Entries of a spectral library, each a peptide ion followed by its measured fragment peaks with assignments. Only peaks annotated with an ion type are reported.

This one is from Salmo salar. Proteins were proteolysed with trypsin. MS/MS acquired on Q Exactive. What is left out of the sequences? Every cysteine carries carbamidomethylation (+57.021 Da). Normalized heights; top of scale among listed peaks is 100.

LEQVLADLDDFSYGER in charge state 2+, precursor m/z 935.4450
175.119 [31%][y1] 200.139 [29%][internal-QV-CO] 215.139 [26%][a2] 228.134 [27%][internal-QV]
243.133 [46%][b2] 300.156 [15%][internal-LAD] 339.166 [17%][internal-EQV-H2O] 357.175 [15%][internal-EQV]
361.183 [18%][y3] 371.192 [91%][b3] 442.266 [13%][a4] 470.259 [24%][b4]
611.276 [16%][y5] 758.346 [80%][y6] 805.385 [15%][y14-H2O^2+] 873.373 [60%][y7]
988.402 [35%][y8] 1101.485 [64%][y9] 1216.510 [68%][y10] 1287.549 [100%][y11]
1400.637 [89%][y12] 1499.698 [24%][y13]
Confidence: high, 99%

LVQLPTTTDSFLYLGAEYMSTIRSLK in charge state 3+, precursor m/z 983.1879
171.113 [6%][internal-LG] 185.164 [37%][a2] 201.123 [8%][internal-SL] 213.159 [33%][b2]
228.134 [13%][internal-VQ] 242.150 [14%][internal-QL] 341.218 [100%][b3] 454.300 [7%][b4]
503.332 [4%][y4] 516.231 [30%][internal-PTTTD] 804.493 [15%][y7] 935.533 [6%][y8]
990.021 [5%][y17^2+] 1098.589 [19%][y9] 1227.624 [19%][y10] 1247.623 [27%][y22^2+]
1298.673 [13%][y11] 1355.695 [60%][y12] 1468.789 [36%][y13] 1631.851 [33%][y14]
1744.944 [15%][y15]
Confidence: high, 99%